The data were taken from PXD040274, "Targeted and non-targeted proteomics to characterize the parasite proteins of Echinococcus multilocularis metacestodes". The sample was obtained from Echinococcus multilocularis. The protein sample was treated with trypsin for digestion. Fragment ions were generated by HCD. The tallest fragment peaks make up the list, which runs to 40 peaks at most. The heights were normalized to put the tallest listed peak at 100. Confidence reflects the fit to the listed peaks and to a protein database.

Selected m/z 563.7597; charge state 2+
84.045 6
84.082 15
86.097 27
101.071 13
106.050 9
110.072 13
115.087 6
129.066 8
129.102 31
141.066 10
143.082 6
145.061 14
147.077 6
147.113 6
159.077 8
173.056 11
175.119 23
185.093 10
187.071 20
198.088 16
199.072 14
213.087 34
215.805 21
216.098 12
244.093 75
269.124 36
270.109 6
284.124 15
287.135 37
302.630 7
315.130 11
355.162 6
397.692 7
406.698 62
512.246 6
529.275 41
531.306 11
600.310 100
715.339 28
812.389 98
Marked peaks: 175.119 is y1 +R, 529.275 is y4 +PQE, 600.310 is y5 +A, 715.339 is y6 +D, 812.389 is y7 +P, 406.698 is y7++, 187.071 is b2 +AD, 244.093 is b3 +G, 315.130 is b4 +A, 287.135 is y2-NH3, 512.246 is y4-NH3, 397.692 is y7-H2O++, 159.077 is a2, 216.098 is a3, 129.066 is internal GA, 145.061 is internal DG-CO, 173.056 is internal DG, 185.093 is internal PD-CO, 213.087 is internal PD, 284.124 is internal APD, 355.162 is internal PQE, 84.045 is immonium E-H2O, 101.071 is immonium Q
Best candidate: ADGAPDAPQER
Confidence: high
Modified residues: none; Chemical formula: C45H71N15O19; Calculated mass: 1125.5051 Da; Matched intensity: 73%; Backbone bonds with an ion: 7 of 10; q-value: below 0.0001; Protein: 60S ribosomal protein L7a (EmuJ_000887400, A0A068YD67); Location: 153-163; Organism: Echinococcus multilocularis; Neutral mass: 1125.505 Da; Order not shown by the fragments: A1-D2, P8-E10